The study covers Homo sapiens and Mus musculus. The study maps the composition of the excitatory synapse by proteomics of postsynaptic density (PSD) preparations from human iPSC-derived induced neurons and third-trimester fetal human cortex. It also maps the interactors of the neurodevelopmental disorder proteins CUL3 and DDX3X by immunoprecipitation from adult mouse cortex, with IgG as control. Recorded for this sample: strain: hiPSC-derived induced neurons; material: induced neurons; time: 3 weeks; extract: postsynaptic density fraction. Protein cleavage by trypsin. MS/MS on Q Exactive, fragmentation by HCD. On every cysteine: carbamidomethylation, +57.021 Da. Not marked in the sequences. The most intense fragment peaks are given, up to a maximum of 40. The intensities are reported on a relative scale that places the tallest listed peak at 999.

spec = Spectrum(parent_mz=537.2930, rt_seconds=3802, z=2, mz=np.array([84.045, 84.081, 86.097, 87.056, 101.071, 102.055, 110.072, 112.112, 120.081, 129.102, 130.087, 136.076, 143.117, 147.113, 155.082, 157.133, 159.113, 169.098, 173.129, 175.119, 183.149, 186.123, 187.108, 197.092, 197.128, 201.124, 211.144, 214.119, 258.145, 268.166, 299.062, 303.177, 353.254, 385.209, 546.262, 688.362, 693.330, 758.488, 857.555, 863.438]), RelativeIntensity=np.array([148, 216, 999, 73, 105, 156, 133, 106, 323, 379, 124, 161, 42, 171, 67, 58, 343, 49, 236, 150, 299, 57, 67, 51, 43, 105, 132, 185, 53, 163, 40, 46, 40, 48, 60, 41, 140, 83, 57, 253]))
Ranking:
  [Delta:H(2)C(2)]-LAGLFNEQR (85%)
  another sequence or form (15%)
Mods: an acetaldehyde adduct on the N-terminus
Explained intensity: 53%
Backbone bonds with an ion: 6 of 8
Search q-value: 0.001
Protein's organism: Homo sapiens
Measured neutral mass: 1072.571 Da
Labelled peaks: 86.097 (L/I immonium) | 120.081 (F immonium) | 183.149 (a2) | 863.438 (y7) | 268.166 (b3) | 102.055 (E immonium) | 175.119 (y1) | 84.045 (E-H2O immonium) | 693.330 (y5) | 211.144 (b2) | 112.112 (a1) | 101.071 (Q immonium) | 87.056 (N immonium) | 546.262 (y4) | 303.177 (y2)